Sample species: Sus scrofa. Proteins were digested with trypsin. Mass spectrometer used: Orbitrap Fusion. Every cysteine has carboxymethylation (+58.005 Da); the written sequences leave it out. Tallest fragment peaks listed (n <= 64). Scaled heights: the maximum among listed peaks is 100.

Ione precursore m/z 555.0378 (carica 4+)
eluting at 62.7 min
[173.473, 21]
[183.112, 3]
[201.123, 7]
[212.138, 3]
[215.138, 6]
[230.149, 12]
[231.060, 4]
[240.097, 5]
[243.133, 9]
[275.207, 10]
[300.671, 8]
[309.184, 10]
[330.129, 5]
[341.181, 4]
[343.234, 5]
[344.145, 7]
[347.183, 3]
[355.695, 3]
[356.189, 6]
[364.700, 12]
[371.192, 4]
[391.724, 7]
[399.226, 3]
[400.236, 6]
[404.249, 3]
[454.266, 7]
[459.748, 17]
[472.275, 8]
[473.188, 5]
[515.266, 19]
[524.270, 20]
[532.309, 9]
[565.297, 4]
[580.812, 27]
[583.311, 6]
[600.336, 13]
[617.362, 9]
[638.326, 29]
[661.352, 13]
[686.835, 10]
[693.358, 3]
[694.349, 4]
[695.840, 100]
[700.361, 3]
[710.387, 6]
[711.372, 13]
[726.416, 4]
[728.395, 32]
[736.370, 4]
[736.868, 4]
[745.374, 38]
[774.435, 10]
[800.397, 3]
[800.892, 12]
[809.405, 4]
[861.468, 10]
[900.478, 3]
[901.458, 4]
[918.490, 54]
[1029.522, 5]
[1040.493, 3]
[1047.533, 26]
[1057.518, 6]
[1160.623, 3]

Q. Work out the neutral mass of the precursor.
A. By the relation M = (m/z − 1.00728) × 4, M is 2216.122 Da.

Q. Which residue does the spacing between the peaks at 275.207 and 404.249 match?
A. Measured gap 129.042 versus residue mass 129.043: a match to glutamate (E).

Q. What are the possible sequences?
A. TKLEQQVDDLEGSLEQEKK
How sure: confident, 99%

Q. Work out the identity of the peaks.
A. int(SL-H2O) = 183.112 | int(SL) = 201.123 | b2-H2O = 212.138 | int(LE-CO) = 215.138 | b2 = 230.149 | int(DD) = 231.060 | int(LE) = 243.133 | y2 = 275.207 | b5 2+ = 300.671 | int(VDD) = 330.129 | b3 = 343.234 | int(DDL) = 344.145 | b6-H2O 2+ = 355.695 | b6-NH3 2+ = 356.189 | b6 2+ = 364.700 | int(LEQ) = 371.192 | y3 = 404.249 | b4-H2O = 454.266 | y8 2+ = 459.748 | b4 = 472.275 | int(DDLE) = 473.188 | y9-H2O 2+ = 515.266 | y9 2+ = 524.270 | y4 = 532.309 | y10 2+ = 580.812 | b5-NH3 = 583.311 | b5 = 600.336 | y11 2+ = 638.326 | y5 = 661.352 | y12-H2O 2+ = 686.835 | y12 2+ = 695.840 | b6-H2O = 710.387 | b6-NH3 = 711.372 | b6 = 728.395 | y13-H2O 2+ = 736.370 | y13-H2O 2+ isotope = 736.868 | y13 2+ = 745.374 | y6 = 774.435 | y14-H2O 2+ = 800.397 | y14-NH3 2+ = 800.892 | y14 2+ = 809.405 | y7 = 861.468 | y8-H2O = 900.478 | y8-NH3 = 901.458 | y8 = 918.490 | y9-H2O = 1029.522 | b9-NH3 = 1040.493 | y9 = 1047.533 | b9 = 1057.518 | y10 = 1160.623

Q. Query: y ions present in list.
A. y2, y3, y4, y5, y6, y7, y8, y9, y10, y11, y12, y13 and y14.